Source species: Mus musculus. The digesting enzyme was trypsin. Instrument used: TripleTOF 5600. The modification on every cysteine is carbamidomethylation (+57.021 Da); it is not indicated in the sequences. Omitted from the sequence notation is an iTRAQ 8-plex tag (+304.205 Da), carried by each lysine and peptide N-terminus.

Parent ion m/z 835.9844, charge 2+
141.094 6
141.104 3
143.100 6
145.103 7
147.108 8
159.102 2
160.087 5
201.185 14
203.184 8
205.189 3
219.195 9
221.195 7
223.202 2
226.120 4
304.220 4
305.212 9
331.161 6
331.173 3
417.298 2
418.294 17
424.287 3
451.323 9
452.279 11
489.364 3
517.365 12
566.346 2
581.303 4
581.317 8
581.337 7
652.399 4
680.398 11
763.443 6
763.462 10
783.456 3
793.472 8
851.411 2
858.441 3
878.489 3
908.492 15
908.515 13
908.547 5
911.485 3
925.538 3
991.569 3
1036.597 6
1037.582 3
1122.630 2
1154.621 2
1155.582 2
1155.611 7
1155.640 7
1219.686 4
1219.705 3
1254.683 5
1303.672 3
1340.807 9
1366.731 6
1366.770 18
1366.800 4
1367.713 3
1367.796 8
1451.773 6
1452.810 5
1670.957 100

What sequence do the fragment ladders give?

A precursor at m/z 835.9844 with charge 2+ means a neutral mass of 1669.954 Da.

Take water plus a proton (19.018) as the start and read the y series from the C-terminus:
y(n) 331.161: +312.143 = an unresolved gap
y(n) 763.462: +432.301 = K(+304.21)
y(n) 878.489: +115.027 = D
y(n) 991.569: +113.080 = L/I
y(n) 1219.686: +228.117 = possibly D + L/I, or E + V (order not shown)
Going from the last y ion to the whole peptide (MH+): 451.28 = F with the terminal +304.21

From the N-terminus, the b series, with one proton (1.007) as its origin:
b1 452.279: +451.272 = F with the terminal +304.21
b2 581.317: +129.038 = E
b3 680.398: +99.081 = V
b4 793.472: +113.074 = L/I
b5 908.492: +115.020 = D
b6 1340.807: +432.315 = K(+304.21)
Remainder from the last b ion to MH+ minus water: 312.14 = an unresolved gap

What the steps support is FEVLDK[312.143 Da]; they leave the rest open. Mass does not tell L from I, so L stands for either.

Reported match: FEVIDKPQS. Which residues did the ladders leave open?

PQS weighs 312.143, for the gap of 312.143.
Total: 1669.950 Da calculated, 1669.954 Da from the precursor.

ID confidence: confident
Annotated peaks: 1670.957 [precursor]; 908.492 [b5]; 452.279 [b1]; 680.398 [b3]; 763.462 [y4]; 1340.807 [b6]; 305.212 [tag ion]; 793.472 [b4]; 581.317 [b2]; 331.161 [y3]; 652.399 [a3]; 1219.686 [y8]; 991.569 [y6]; 878.489 [y5]; 424.287 [a1]; 783.456 [b8^2]